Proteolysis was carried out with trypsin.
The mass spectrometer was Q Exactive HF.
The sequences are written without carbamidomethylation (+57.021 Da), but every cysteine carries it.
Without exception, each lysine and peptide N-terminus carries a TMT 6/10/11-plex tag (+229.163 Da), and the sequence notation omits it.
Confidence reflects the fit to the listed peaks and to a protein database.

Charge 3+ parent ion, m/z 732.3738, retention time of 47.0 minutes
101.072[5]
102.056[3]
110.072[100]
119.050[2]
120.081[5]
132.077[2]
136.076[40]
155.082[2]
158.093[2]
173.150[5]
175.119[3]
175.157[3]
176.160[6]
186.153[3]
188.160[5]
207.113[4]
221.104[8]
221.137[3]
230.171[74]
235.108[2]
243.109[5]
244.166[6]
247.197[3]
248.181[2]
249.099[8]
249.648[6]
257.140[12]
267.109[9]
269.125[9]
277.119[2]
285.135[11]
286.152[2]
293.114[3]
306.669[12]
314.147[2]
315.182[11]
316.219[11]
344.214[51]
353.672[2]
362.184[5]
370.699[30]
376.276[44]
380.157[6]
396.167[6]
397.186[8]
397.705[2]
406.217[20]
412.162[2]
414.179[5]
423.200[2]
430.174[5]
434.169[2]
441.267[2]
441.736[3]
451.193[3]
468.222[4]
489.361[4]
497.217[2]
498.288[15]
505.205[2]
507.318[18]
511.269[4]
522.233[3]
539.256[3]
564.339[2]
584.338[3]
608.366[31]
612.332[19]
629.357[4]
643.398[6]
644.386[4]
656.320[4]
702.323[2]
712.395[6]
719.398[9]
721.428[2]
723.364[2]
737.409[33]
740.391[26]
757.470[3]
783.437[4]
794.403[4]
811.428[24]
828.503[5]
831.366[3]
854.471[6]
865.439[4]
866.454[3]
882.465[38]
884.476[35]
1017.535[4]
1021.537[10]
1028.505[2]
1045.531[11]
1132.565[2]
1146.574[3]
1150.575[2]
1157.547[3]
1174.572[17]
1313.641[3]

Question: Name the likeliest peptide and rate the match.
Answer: NPGNQAAYEHFETMK 99%

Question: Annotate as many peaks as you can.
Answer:
101.07 → Q immonium
102.06 → E immonium
110.07 → H immonium
120.08 → F immonium
136.08 → Y immonium
155.08 → int(PG)
207.11 → int(AY-28)
230.17 → whole tag
235.11 → int(AY)
243.11 → int(NQ)
249.10 → int(EH-18)
257.14 → int(HF-28)
267.11 → int(EH)
269.13 → int(PGN)
277.12 → int(FE)
285.14 → int(HF)
293.11 → int(YE)
314.15 → int(NQA)
316.22 → a(1)
344.21 → b(1)
376.28 → y(1)
396.17 → int(EHF-18)
397.19 → int(PGNQ)
412.16 → int(YEH-18)
414.18 → int(EHF)
430.17 → int(YEH)
441.27 → b(2)
468.22 → int(PGNQA)
498.29 → b(3)
507.32 → y(2)
511.27 → y(6)^2+
539.26 → int(PGNQAA)
584.34 → a(4)
608.37 → y(3)
612.33 → b(4)
656.32 → b(10)^2+
712.40 → a(5)
719.40 → y(4)-18
723.36 → b(5)-17
737.41 → y(4)
740.39 → b(5)
783.44 → a(6)
794.40 → b(6)-17
811.43 → b(6)
854.47 → a(7)
865.44 → b(7)-17
882.47 → b(7)
884.48 → y(5)
1017.54 → a(8)
1021.54 → y(6)
1028.51 → b(8)-17
1045.53 → b(8)
1132.57 → y(7)-18
1146.57 → a(9)
1150.58 → y(7)
1157.55 → b(9)-17
1174.57 → b(9)
1313.64 → y(8)

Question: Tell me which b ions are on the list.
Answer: b1, b2, b3, b4, b5, b6, b7, b8, b9 and b10.

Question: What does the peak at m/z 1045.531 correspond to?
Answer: The peak at m/z 1045.531 comes from b(8), that is, the first 8 residues (NPGNQAAY), charge 1+.